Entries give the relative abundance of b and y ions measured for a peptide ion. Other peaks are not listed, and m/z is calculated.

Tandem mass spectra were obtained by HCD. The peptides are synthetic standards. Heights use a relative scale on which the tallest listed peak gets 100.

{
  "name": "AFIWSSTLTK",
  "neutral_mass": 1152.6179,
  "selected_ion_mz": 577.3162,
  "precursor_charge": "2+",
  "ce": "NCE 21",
  "ms2": [[147.113, 3, "y1"], [219.113, 60, "b2"], [248.160, 4, "y2"], [332.197, 37, "b3"], [361.245, 1, "y3"], [411.721, 2, "y7++"], [462.292, 3, "y4"], [468.263, 61, "y8++"], [518.276, 10, "b4"], [541.798, 5, "y9++"], [549.324, 10, "y5"], [605.308, 3, "b5"], [636.356, 44, "y6"], [692.340, 1, "b6"], [793.388, 1, "b7"], [822.436, 100, "y7"], [906.472, 1, "b8"], [935.520, 45, "y8"], [1007.520, 1, "b9"], [1082.588, 1, "y9"]]
}

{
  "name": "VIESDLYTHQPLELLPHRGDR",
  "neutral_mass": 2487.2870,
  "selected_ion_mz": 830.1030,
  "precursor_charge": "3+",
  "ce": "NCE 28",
  "ms2": [[175.119, 31, "y1"], [213.160, 42, "b2"], [342.202, 14, "b3"], [369.194, 9, "y6++"], [425.736, 3, "y7++"], [429.234, 2, "b4"], [482.278, 9, "y8++"], [544.261, 16, "b5"], [546.799, 4, "y9++"], [651.867, 34, "y11++"], [657.345, 9, "b6"], [715.897, 19, "y12++"], [737.380, 6, "y6"], [763.380, 2, "b13++"], [784.426, 41, "y13++"], [819.922, 2, "b14++"], [820.409, 5, "b7"], [834.950, 63, "y14++"], [916.482, 66, "y15++"], [921.456, 4, "b8"], [973.024, 29, "y16++"], [993.520, 3, "b17++"], [1030.537, 20, "y17++"], [1058.515, 3, "b9"], [1074.053, 54, "y18++"], [1138.575, 100, "y19++"], [1157.595, 9, "b20++"], [1186.574, 7, "b10"], [1195.117, 8, "y20++"]]
}

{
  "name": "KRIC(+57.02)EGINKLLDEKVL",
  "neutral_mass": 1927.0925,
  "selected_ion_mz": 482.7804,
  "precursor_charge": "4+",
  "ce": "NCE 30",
  "ms2": [[132.102, 100, "y1"], [231.170, 23, "y2"], [279.663, 7, "b4++"], [344.184, 9, "b5++"], [358.713, 11, "y6++"], [359.265, 16, "y3"], [372.695, 11, "b6++"], [404.901, 44, "b10+++"], [429.237, 22, "b7++"], [442.596, 13, "b11+++"], [480.938, 23, "b12+++"], [486.258, 43, "b8++"], [488.308, 23, "y4"], [536.324, 23, "y9++"], [550.306, 83, "b9++"], [566.650, 49, "b14+++"], [592.866, 25, "y10++"], [599.673, 48, "b15+++"], [600.673, 31, "y15+++"], [603.335, 64, "y5"], [606.848, 32, "b10++"], [621.377, 20, "y11++"], [663.390, 13, "b11++"], [716.419, 67, "y6"], [720.903, 29, "b12++"], [785.424, 48, "b13++"], [829.503, 17, "y7"], [849.472, 16, "b14++"], [857.466, 21, "b7"], [971.509, 14, "b8"]]
}